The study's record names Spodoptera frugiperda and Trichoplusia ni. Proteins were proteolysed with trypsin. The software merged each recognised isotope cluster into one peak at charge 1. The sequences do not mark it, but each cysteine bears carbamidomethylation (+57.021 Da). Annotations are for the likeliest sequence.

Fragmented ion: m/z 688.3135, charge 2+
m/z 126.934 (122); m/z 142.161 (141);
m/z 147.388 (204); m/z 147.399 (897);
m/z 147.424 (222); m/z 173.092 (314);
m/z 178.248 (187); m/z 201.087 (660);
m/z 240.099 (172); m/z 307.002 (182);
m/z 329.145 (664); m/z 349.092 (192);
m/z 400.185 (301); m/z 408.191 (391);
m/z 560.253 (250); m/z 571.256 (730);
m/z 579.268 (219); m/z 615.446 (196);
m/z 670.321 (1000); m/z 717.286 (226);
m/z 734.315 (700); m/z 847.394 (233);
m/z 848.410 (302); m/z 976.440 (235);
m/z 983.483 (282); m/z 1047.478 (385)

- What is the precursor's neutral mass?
  1374.612 Da, which is the difference m/z − 1.00728 multiplied by 2.

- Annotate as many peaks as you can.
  [(408.191, "y3"), (571.256, "y4"), (734.315, "y5"), (847.394, "y6"), (976.440, "y7"), (1047.478, "y8"), (201.087, "b2"), (329.145, "b3"), (400.185, "b4"), (670.321, "y5-64"), (717.286, "y5-17"), (983.483, "y8-64"), (579.268, "y9-18^2+"), (173.092, "a2")]

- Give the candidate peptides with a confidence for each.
  AEQAEIYYM[+15.9949]NK
Chance of being right: 99%